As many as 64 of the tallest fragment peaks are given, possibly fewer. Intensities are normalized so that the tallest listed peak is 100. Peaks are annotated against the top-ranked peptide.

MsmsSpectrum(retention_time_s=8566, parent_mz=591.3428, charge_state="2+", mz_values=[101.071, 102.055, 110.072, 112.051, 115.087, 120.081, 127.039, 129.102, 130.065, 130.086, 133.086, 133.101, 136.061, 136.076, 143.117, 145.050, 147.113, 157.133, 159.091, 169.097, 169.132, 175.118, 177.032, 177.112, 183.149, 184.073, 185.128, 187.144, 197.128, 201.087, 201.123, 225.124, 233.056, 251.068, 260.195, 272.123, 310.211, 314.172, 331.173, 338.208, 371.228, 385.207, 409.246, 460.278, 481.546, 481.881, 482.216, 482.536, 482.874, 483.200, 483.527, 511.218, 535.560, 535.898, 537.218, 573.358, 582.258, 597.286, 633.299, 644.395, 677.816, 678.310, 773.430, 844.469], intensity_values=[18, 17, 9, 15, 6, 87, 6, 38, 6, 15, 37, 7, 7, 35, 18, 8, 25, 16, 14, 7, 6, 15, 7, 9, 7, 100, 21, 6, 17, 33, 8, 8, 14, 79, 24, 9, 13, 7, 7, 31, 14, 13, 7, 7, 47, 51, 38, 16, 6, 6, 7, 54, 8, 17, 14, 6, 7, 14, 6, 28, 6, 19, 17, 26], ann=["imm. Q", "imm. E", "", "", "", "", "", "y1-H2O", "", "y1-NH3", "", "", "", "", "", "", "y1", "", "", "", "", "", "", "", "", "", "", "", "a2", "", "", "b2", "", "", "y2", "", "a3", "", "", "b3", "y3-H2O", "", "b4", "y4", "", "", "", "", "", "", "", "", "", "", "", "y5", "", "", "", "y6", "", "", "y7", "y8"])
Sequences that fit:
#1 (pyro)-QLIAEAIAELK: 0.99
Chemical formula: C54H92N12O17; Intensity explained: 25%; Bond coverage: 8 of 10; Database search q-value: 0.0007; Source protein: H15 domain-containing protein (D9Q98_009893, A0A9D4TFN4); Position in protein: 13-23; Protein's organism: Chlorella vulgaris; Neutral mass: 1180.671 Da

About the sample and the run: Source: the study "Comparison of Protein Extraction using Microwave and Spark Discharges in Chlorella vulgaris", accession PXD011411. This one is from Chlorella vulgaris. The sample: material: whole cells; treatment: spark discharge; extract: pellet; time: directly processed. Proteins were cut into peptides with trypsin. Data were collected with HCD fragmentation on Q Exactive.